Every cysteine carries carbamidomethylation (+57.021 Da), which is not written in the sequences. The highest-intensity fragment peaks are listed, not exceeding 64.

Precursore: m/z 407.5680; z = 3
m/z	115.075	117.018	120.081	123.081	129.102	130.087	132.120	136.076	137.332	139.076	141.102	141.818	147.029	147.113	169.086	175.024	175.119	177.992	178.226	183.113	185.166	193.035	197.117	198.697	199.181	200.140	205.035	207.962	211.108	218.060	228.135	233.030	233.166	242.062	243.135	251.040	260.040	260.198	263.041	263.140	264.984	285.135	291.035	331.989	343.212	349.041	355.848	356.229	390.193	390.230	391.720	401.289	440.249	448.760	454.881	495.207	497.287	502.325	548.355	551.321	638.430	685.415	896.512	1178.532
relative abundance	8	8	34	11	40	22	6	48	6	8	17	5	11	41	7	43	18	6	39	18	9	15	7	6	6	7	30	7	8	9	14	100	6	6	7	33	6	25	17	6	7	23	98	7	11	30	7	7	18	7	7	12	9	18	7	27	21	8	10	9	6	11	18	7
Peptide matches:
1. INPPNHFLLR	0.99
Modified residues: none
Formula: C57H89N17O13
Calculated mass: 1219.6826 Da
Intensity explained: 18%
Backbone bonds with an ion: 6 of 9
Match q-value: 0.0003
Protein: Cg1 protein, putative (PBANKA_1219600, A0A509AQT4)
Taxon: Plasmodium berghei
Fragment ions:
y1 175.12
y3 401.29
y4 548.36
y5 685.42
y5 2+ 343.21
y7 896.51
y7 2+ 448.76
y8 2+ 497.29
b2 228.14
y6-NH3 2+ 391.72
y7-NH3 2+ 440.25
b2-NH3 211.11
a2 200.14
imm(F) 120.08

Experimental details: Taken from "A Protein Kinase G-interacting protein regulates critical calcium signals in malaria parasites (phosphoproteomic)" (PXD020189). Origin (species): Plasmodium berghei ANKA. Recorded for this sample: strain: ANKA. Proteins were cut into peptides with trypsin. Mass spectrometer used: Orbitrap Fusion Lumos.